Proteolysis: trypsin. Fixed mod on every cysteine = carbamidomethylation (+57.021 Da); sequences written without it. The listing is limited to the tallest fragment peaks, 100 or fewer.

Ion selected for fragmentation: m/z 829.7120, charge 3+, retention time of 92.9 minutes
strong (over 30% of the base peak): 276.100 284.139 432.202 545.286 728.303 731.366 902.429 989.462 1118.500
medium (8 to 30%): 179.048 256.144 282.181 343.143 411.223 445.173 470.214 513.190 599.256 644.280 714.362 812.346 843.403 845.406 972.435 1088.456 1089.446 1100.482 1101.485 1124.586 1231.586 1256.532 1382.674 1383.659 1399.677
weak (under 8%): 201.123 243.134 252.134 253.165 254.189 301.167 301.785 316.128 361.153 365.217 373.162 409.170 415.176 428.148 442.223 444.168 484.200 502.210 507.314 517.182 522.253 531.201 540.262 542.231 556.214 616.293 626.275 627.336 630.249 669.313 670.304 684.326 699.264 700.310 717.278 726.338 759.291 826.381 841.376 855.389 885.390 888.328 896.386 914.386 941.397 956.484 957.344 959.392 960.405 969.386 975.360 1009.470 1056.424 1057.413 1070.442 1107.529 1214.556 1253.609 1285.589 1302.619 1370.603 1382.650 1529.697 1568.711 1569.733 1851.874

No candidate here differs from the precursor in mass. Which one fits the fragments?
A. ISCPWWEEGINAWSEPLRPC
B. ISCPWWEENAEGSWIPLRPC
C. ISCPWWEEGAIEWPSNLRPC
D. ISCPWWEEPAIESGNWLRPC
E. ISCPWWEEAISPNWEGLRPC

D, namely ISCPWWEEPAIESGNWLRPC. In terms of matched b and y ions, the counts are 10 for A, 10 for B, 11 for C, 18 for D and 10 for E.

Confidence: confident
Identified fragments:
179.048,y1
201.123,b2
243.134,internal IE
256.144,internal PW-CO
276.100,y2
282.181,internal PAI
284.139,internal PW
316.128,internal WE
343.143,b3-H2O
361.153,b3
411.223,internal EPAI
415.176,y3-NH3
432.202,y3
444.168,internal CPW
445.173,internal WEE
470.214,internal PWW
484.200,internal WWE-H2O
502.210,internal WWE
531.201,internal SCPW
545.286,y4
599.256,internal PWWE
616.293,y10++
626.275,b5-H2O
630.249,internal CPWW
644.280,b5
728.303,internal PWWEE
731.366,y5
812.346,b6-H2O
845.406,y6
902.429,y7
941.397,b7-H2O
972.435,y8-NH3
989.462,y8
1070.442,b8-H2O
1088.456,b8
1100.482,y9-H2O
1101.485,y9-NH3
1118.500,y9
1214.556,y10-NH3
1231.586,y10
1256.532,b10
1285.589,y11-NH3
1302.619,y11
1382.650,y12-NH3
1399.677,y12